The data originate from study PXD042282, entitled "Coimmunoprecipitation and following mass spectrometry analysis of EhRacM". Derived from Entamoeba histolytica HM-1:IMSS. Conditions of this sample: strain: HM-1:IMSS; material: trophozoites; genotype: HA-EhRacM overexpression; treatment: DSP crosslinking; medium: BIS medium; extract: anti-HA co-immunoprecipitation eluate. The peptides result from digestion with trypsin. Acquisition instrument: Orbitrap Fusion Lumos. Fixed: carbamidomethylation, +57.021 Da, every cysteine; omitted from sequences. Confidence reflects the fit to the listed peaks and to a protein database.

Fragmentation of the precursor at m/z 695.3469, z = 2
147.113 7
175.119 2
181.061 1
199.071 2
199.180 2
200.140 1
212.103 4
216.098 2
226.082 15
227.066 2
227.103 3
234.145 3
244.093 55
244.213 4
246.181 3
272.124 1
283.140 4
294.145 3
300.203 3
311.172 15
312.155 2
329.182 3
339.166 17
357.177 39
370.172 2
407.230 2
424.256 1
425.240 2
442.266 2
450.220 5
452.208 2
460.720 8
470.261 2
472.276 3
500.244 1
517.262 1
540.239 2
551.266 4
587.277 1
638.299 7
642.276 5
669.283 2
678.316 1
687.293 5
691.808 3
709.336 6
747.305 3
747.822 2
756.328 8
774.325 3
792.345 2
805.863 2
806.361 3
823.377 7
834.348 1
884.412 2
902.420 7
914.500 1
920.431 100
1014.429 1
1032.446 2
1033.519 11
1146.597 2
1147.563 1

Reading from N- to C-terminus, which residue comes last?
Residue: lysine (K).

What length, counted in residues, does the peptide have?
It contains 13 residues.

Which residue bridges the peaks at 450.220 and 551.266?
Observed difference: 101.046. Matching residue: threonine (T). Residue mass: 101.048.

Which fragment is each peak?
y1 +K (147.113); y2 +S (234.145); y4 +SE (450.220); y5 +T (551.266); y6 +S (638.299); y7 +A (709.336); y8 +N (823.377); y9 +P (920.431); y9^2 (460.720); y10 +L (1033.519); y10^2 (517.262); y11 +L (1146.597); b2 +EN (244.093); b3 +L (357.177); b4 +L (470.261); y9-H2O (902.420); y9-NH3^2 (452.208); b2-H2O (226.082); b2-NH3 (227.066); b3-H2O (339.166); a2 (216.098); a3 (329.182); a4 (442.266); internal-PN (212.103); internal-PNA (283.140); internal-PNAS (370.172)

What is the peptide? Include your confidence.
ENLLPNASTSESK
Posterior probability: 0.99
Likely interfering peptide: RLDDSCPSTHNVEVPEVK (3+), giving y2 (246.181); y4 (472.276); b4 (500.244); b5 (587.277); b6 (747.305); b9 (1032.446)